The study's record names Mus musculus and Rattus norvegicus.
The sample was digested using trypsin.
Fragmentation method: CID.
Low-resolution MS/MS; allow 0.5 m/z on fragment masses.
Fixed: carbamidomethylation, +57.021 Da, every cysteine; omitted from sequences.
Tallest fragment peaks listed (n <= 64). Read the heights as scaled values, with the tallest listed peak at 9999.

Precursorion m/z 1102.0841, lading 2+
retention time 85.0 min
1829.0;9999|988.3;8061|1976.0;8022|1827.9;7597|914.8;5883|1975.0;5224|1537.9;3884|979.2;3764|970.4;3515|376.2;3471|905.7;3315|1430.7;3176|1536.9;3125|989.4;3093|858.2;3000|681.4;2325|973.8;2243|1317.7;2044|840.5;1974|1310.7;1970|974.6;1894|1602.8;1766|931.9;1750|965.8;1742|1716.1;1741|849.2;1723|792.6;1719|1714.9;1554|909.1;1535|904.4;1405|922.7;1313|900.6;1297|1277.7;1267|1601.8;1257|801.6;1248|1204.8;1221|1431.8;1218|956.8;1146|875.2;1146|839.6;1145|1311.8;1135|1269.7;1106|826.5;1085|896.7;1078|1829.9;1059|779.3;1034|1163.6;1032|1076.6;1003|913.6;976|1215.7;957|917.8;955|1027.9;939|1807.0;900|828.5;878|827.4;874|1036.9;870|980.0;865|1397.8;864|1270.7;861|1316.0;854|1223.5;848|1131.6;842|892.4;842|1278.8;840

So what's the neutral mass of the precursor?
Mass (neutral) 2202.154 Da, computed as (m/z − 1.00728) × 2.

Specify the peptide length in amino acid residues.
Length: 20 residues.

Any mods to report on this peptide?
Modifications to report: none.

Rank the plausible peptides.
GNLLGGWKYSSFSGFLIFPL
Est. probability: 99%

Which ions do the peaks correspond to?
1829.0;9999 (b17 isotope)|988.3;8061 (b18++)|1976.0;8022 (?)|1827.9;7597 (b17)|914.8;5883 (b17++)|1975.0;5224 (b18)|1537.9;3884 (?)|979.2;3764 (?)|970.4;3515 (?)|376.2;3471 (y3)|905.7;3315 (?)|1430.7;3176 (?)|1536.9;3125 (?)|989.4;3093 (?)|858.2;3000 (b16++)|681.4;2325 (b7-NH3)|973.8;2243 (?)|1317.7;2044 (?)|840.5;1974 (?)|1310.7;1970 (b12)|974.6;1894 (?)|1602.8;1766 (?)|931.9;1750 (?)|965.8;1742 (?)|1716.1;1741 (b16 isotope)|849.2;1723 (?)|792.6;1719 (?)|1714.9;1554 (b16)|909.1;1535 (?)|904.4;1405 (?)|922.7;1313 (?)|900.6;1297 (?)|1277.7;1267 (?)|1601.8;1257 (b15)|801.6;1248 (b15++)|1204.8;1221 (?)|1431.8;1218 (?)|956.8;1146 (?)|875.2;1146 (y15++)|839.6;1145 (?)|1311.8;1135 (b12 isotope)|1269.7;1106 (?)|826.5;1085 (b8)|896.7;1078 (?)|1829.9;1059 (?)|779.3;1034 (?)|1163.6;1032 (b11)|1076.6;1003 (b10)|913.6;976 (?)|1215.7;957 (?)|917.8;955 (?)|1027.9;939 (?)|1807.0;900 (?)|828.5;878 (?)|827.4;874 (?)|1036.9;870 (?)|980.0;865 (?)|1397.8;864 (b13)|1270.7;861 (?)|1316.0;854 (?)|1223.5;848 (?)|1131.6;842 (?)|892.4;842 (?)|1278.8;840 (?)